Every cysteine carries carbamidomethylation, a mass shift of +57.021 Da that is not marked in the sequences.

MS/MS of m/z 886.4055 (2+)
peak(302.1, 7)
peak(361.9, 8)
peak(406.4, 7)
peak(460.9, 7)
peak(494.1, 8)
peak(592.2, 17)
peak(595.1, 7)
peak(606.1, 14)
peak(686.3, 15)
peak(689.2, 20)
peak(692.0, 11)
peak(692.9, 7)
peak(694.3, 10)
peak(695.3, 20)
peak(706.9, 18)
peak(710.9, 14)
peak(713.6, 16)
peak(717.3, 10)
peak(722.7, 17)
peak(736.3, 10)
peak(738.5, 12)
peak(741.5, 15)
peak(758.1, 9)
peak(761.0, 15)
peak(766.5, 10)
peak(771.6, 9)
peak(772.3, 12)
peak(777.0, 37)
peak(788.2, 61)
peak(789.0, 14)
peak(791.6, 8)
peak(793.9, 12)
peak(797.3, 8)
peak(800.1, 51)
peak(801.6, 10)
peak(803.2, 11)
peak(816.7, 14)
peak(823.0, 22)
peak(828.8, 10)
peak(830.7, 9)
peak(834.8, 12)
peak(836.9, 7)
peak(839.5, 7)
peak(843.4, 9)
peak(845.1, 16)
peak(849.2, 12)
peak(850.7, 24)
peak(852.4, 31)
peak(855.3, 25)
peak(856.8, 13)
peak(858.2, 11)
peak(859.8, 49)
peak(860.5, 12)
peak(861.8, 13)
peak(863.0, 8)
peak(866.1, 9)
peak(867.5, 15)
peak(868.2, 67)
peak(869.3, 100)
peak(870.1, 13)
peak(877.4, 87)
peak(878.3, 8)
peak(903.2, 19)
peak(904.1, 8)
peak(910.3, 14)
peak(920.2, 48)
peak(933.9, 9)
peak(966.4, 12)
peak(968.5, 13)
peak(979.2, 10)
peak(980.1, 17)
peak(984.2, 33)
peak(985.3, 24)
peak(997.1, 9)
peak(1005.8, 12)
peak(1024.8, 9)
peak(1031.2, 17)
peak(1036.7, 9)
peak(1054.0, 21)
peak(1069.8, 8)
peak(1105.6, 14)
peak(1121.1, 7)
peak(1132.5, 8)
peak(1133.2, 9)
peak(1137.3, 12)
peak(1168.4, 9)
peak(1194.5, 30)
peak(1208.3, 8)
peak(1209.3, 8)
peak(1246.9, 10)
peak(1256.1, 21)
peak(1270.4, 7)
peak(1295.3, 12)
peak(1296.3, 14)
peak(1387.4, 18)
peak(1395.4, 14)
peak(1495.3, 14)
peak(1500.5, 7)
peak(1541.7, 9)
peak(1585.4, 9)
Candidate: GDEFEYKDPVDGSVSK, probability 0.99
Monoisotopic mass: 1770.7948 Da; Backbone bonds with an ion: 8 of 15; Protein match: phosphoglucomutase (alpha-D-glucose-1,6-bisphosphate-dependent) (KP509_27G009600, A0A8T2RF79); Organism: Ceratopteris richardii; Residues the ladder does not order: G1-D2, F4-E5, P9-V10, G12-K16
Peak labels: 302.1 b3; 592.2 y6; 788.2 y8; 789.0 y8 isotope; 800.1 y14(2+); 869.3 b7; 870.1 b7 isotope; 877.4 prec-H2O(2+); 903.2 y9; 904.1 y9 isotope; 984.2 b8; 985.3 b8 isotope; 1031.2 y10; 1194.5 y11; 1295.3 b11

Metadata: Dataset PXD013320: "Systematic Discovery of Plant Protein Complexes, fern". The sample derives from Ceratopteris richardii. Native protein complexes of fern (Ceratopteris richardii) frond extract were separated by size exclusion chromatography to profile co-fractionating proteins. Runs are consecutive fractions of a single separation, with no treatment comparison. Sample details: run type: fraction series; material: frond extract; extract: native extract, size exclusion chromatography. The peptides come from proteins digested with trypsin. The instrument used was Orbitrap Fusion. Fragment m/z values are accurate only to about 0.5.